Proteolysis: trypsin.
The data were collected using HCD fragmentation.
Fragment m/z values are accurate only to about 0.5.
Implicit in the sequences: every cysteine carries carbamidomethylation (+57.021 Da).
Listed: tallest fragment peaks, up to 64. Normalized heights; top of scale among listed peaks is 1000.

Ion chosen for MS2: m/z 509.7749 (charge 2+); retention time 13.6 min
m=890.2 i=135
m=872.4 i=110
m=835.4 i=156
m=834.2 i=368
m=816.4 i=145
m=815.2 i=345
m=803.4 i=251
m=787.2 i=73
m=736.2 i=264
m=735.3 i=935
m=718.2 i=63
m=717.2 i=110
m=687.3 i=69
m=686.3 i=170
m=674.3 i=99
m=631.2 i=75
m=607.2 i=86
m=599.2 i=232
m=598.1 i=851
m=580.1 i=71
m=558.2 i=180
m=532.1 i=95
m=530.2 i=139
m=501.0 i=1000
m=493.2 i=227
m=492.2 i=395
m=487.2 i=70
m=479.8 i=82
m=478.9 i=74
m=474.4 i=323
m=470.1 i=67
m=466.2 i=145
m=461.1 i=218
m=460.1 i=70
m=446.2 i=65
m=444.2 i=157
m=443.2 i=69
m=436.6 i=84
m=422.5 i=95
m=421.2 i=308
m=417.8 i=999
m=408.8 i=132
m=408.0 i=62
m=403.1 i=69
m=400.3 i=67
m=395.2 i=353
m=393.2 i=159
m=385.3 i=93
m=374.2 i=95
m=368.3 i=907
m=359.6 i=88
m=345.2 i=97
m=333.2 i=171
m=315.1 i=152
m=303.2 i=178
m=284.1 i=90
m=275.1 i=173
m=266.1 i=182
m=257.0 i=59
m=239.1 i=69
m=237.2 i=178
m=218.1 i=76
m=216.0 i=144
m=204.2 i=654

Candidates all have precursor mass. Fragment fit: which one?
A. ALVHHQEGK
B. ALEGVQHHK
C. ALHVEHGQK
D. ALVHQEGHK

A, peptide ALVHHQEGK. Matched b and y ion counts: 17 for A, 12 for B, 9 for C and 12 for D.

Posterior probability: 0.99
Ion assignments:
501.0: parent-H2O++
417.8: y7++
735.3: y6
368.3: y6++
598.1: y5
204.2: y2
834.2: y7
815.2: b7
474.4: y8++
421.2: b4
736.2: y6 M+1
599.2: y5 M+1
461.1: y4
266.1: b3-H2O
558.2: b5
333.2: y3
686.3: b6
444.2: y4-NH3
835.4: y7 M+1
315.1: y3-H2O
816.4: b7 M+1
872.4: b8
284.1: b3
580.1: y5-H2O
443.2: y4-H2O
687.3: b6 M+1
403.1: b4-H2O